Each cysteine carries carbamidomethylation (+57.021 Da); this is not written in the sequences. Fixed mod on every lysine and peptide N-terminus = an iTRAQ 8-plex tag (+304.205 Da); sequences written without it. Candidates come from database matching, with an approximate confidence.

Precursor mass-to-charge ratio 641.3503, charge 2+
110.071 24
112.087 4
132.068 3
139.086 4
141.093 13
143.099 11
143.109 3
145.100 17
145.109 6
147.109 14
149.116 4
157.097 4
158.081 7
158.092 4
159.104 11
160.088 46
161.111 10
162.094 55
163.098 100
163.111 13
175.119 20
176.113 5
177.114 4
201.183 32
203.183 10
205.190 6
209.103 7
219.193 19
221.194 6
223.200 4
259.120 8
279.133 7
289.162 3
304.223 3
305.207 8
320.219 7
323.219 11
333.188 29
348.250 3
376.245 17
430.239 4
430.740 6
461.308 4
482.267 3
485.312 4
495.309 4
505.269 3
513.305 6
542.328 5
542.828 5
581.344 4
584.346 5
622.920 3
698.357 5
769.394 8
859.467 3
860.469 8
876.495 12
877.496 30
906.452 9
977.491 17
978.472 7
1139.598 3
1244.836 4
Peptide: AHAHLDTGR (prob. 98%)
Mods: only the fixed ones
Elemental formula: C47[13C]7H88N19[15N]O16
Calculated monoisotopic mass: 1280.6892 Da
Precursor error: -2.5 ppm
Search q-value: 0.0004
Order not fixed by the main ion series: H4-D6, T7-G8
Interpreted peaks: 110.07 = imm H, 112.09 = imm R-NH3, 158.09 = y1-NH3, 175.12 = y1, 333.19 = y3, 348.25 = a1, 376.25 = b1, 485.31 = a2, 513.31 = b2, 584.35 = b3, 698.36 = y6, 769.39 = y7, 906.45 = y8

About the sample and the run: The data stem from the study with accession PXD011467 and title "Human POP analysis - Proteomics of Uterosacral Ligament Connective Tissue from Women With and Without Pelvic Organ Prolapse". The specimen is from Homo sapiens. The sample: material: uterosacral ligament connective tissue. Digestion protease: trypsin. Recorded on Q Exactive.